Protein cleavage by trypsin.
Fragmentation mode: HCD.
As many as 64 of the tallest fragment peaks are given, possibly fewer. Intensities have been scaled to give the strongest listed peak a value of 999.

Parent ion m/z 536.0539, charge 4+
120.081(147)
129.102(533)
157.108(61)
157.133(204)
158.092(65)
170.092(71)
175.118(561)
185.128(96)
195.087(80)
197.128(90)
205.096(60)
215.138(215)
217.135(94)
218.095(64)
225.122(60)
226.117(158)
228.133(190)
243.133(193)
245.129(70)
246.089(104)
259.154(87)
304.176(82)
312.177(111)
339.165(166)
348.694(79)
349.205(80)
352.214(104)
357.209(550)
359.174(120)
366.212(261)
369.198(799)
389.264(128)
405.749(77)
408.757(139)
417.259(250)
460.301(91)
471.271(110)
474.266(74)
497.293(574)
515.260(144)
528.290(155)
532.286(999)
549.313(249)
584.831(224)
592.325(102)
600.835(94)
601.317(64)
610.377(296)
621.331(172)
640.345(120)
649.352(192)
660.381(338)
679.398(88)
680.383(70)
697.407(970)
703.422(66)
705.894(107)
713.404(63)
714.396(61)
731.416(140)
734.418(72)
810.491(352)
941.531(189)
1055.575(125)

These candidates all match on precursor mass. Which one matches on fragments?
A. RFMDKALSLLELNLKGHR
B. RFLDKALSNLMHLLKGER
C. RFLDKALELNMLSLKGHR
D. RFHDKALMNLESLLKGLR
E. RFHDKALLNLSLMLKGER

It is C, RFLDKALELNMLSLKGHR. Ion types: b and y; matched: 6 for A, 9 for B, 23 for C, 2 for D and 2 for E.

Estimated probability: 0.99
Annotation: 175.12 (y1); 312.18 (y2); 369.20 (y3); 497.29 (y4); 610.38 (y5); 697.41 (y6); 349.21 (y6^2); 810.49 (y7); 405.75 (y7^2); 941.53 (y8); 471.27 (y8^2); 1055.58 (y9); 528.29 (y9^2); 584.83 (y10^2); 649.35 (y11^2); 705.89 (y12^2); 304.18 (b2); 417.26 (b3); 532.29 (b4); 660.38 (b5); 731.42 (b6); 366.21 (b6^2); 600.84 (b10^2); 157.11 (y1-H2O); 158.09 (y1-NH3); 679.40 (y6-H2O); 680.38 (y6-NH3); 640.35 (y11-H2O^2); 515.26 (b4-NH3); 713.40 (b6-H2O); 714.40 (b6-NH3); 357.21 (b6-H2O^2); 592.33 (b10-NH3^2); 389.26 (a3); 703.42 (a6); 157.13 (internal-AL-CO); 185.13 (internal-AL); 195.09 (internal-GH); 215.14 (internal-LE-CO); 217.14 (internal-ML-CO); 218.10 (internal-NM-CO); 225.12 (internal-LE-H2O); 228.13 (internal-LN); 243.13 (internal-LE); 245.13 (internal-ML); 246.09 (internal-NM); 359.17 (internal-LNM); 120.08 (immonium F)